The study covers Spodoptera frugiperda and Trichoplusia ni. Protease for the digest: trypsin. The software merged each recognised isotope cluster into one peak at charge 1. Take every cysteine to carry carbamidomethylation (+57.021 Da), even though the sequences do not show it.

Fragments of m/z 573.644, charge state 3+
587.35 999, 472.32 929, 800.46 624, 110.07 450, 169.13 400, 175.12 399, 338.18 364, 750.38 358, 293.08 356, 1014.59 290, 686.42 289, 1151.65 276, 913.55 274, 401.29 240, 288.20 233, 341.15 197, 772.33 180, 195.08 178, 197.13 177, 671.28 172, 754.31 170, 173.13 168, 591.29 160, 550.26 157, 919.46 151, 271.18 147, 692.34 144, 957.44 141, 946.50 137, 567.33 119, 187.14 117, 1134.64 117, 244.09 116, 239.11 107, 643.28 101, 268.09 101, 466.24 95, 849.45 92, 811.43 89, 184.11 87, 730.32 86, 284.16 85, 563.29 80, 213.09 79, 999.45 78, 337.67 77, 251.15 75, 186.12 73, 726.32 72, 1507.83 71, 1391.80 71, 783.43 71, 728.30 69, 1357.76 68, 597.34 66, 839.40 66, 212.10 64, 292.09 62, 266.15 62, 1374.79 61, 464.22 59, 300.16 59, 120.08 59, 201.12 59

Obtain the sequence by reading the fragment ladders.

Precursor (3+) at m/z 573.644: neutral mass 1717.910 Da.

The y ladder begins at 19.018 (water plus a proton) and is read from the C-terminus:
y1 175.12: +156.10 = R
y2 288.20: +113.08 = L/I
y3 401.29: +113.09 = L/I
y4 472.32: +71.03 = A
y5 587.35: +115.03 = D
y6 686.42: +99.07 = V
y7 800.46: +114.04 = N
y8 913.55: +113.09 = L/I
y9 1014.59: +101.04 = T
y10 1151.65: +137.06 = H
y(n) 1507.83: +356.18 = a gap, not read here
From the end of the y ladder to the whole peptide (MH+): 211.09 = possibly N + P (order not shown)

b-ion series, N-terminus onward, starting at 1.007 (a proton):
b2 212.10: +211.09 = possibly N + P (order not shown)
b(n) 919.46: +707.36 = a gap, not read here

So far the sequence reads {211.09}{356.18}HTLNVDALLR, with masses in place of the unread parts. L = Leu or Ile.

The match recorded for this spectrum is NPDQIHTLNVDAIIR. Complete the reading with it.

Gap 211.09 -> NP (211.096)
Gap 356.18 -> DQI (356.170)
The whole peptide comes to 1717.911 Da, against 1717.910 measured.

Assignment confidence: 0.99
Assigned peaks: 110.07 imm H; 175.12 y1+; 184.11 a2+; 195.08 b2-NH3+; 212.10 b2+; 213.09 int(PD); 239.11 int(HT); 244.09 int(DQ); 251.15 int(IH); 271.18 y2-NH3+; 288.20 y2+; 300.16 int(DAI); 341.15 int(PDQ); 401.29 y3+; 466.24 int(HTLN); 472.32 y4+; 550.26 b5-H2O+; 567.33 y10-H2O++; 587.35 y5+; 591.29 int(PDQIH); 686.42 y6+; 692.34 int(PDQIHT); 783.43 y7-NH3+; 800.46 y7+; 913.55 y8+; 919.46 b8+; 1014.59 y9+; 1151.65 y10+; 1374.79 y12-H2O+; 1507.83 y13+